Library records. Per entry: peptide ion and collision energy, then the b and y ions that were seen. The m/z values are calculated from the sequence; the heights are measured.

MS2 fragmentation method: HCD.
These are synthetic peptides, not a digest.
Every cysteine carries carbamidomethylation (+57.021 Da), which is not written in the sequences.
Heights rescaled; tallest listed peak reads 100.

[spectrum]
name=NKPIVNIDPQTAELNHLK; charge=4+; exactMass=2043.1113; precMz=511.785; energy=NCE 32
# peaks
147.113   7 y1
243.145   11 b2
260.197   7 y2
276.679   1 b5++
312.695   2 y5++
333.700   6 b6++
377.216   2 y6++
384.212   20 y10+++
390.242   1 b7++
397.256   8 y3
412.735   2 y7++
453.282   42 b4
460.249   2 y12+++
463.259   6 y8++
511.299   14 y4
527.288   4 y9++
552.350   21 b5
575.814   100 y10++
633.328   21 y11++
666.393   27 b6
689.870   3 y12++
746.891   3 y13++
753.425   15 y6
824.462   16 y7
894.504   3 b8
925.510   33 y8
1053.569   6 y9
1150.621   10 y10
1265.648   3 y11

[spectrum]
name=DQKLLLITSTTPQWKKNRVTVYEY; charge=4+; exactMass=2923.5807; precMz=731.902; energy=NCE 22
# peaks
182.081   91 y1
244.093   9 b2
311.124   9 y2
356.224   18 b6++
412.766   36 b7++
463.289   36 b8++
598.356   18 b5
667.346   18 y16+++
701.029   64 y17+++
711.440   100 b6
738.723   18 y18+++
817.808   18 b21+++
824.524   36 b7
855.952   64 y13++
872.162   27 b22+++
906.476   18 y14++
915.176   91 b23+++
956.999   27 y15++
1000.515   55 y16++
1051.039   82 y17++

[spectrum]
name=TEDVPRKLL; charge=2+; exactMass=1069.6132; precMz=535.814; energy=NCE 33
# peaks
132.102   5 y1
231.098   41 b2
245.186   3 y2
313.721   6 y5++
346.124   59 b3
363.255   11 y6++
373.281   2 y3
413.725   1 b7++
420.769   9 y7++
445.193   2 b4
470.267   13 b8++
485.290   12 y8++
529.382   3 y4
626.435   100 y5
725.503   34 y6
826.442   11 b7
840.530   95 y7
939.526   4 b8
969.573   11 y8

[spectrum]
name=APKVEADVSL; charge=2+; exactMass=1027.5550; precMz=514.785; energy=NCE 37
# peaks
132.102   73 y1
169.097   14 b2
219.134   100 y2
297.192   21 b3
298.674   1 b6++
356.187   9 b7++
396.261   37 b4
525.303   21 b5
596.340   14 b6
711.367   88 b7
810.436   22 b8
897.468   4 b9

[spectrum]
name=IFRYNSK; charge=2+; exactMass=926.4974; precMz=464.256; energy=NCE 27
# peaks
147.113   84 y1
234.145   44 y2
407.714   48 y6++
417.261   15 b3
667.352   58 y5
694.367   95 b5
781.399   97 b6
814.421   100 y6

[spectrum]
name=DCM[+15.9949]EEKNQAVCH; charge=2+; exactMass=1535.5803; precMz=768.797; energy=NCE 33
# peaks
156.077   96 y1
276.065   21 b2
316.107   100 y2
415.176   16 y3
423.100   8 b3
486.213   13 y4
526.195   7 b8++
552.143   8 b4
561.713   6 b9++
614.271   4 y5
631.269   7 y10++
681.185   9 b5
711.284   14 y11++
728.314   24 y6
809.280   4 b6
856.409   13 y7
923.323   4 b7
985.452   7 y8
1051.382   5 b8
1114.495   6 y9
1122.419   7 b9
1221.487   7 b10
1381.518   4 b11